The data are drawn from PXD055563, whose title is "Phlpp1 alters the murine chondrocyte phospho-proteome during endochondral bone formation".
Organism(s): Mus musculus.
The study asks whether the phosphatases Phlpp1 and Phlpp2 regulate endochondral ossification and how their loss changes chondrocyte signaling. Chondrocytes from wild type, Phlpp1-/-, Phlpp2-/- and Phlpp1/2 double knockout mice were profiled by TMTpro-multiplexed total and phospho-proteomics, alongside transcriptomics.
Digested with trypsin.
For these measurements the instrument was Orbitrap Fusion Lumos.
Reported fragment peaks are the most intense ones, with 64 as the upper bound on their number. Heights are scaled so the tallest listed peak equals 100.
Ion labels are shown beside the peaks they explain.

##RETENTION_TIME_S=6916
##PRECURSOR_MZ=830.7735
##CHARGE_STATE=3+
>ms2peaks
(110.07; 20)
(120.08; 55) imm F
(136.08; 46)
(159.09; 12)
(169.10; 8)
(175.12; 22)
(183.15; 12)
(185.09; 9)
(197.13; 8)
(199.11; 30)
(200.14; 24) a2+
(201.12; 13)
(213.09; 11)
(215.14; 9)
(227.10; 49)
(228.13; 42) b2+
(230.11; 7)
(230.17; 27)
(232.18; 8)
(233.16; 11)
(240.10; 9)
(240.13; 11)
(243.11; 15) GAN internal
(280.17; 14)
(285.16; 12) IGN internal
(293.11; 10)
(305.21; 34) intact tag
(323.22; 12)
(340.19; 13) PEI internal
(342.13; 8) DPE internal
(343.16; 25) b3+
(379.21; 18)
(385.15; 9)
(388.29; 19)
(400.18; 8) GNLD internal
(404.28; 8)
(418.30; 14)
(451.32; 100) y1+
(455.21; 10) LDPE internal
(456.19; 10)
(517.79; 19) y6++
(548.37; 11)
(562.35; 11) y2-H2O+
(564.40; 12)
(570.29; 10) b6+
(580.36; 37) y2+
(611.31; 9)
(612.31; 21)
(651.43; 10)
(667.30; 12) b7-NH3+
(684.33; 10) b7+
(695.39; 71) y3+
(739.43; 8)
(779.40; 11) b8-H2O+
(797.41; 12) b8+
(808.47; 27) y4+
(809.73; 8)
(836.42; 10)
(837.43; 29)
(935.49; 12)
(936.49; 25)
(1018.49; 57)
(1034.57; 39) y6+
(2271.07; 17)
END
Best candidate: NLDVGANIFIGNLDPEIDEK(tmtpro)
ID confidence: 0.99
Also possible: none
Mods: a TMTpro tag on K20
Molecular formula: C104[13C]7H177N25[15N]2O37
Calculated mass: 2489.2974 Da
Precursor mass error: +0.5 ppm
Intensity explained: 48%
Source protein: Splicing factor 3B subunit 4 (Sf3b4, Q8QZY9)
Protein positions: 95-114
Species: Mus musculus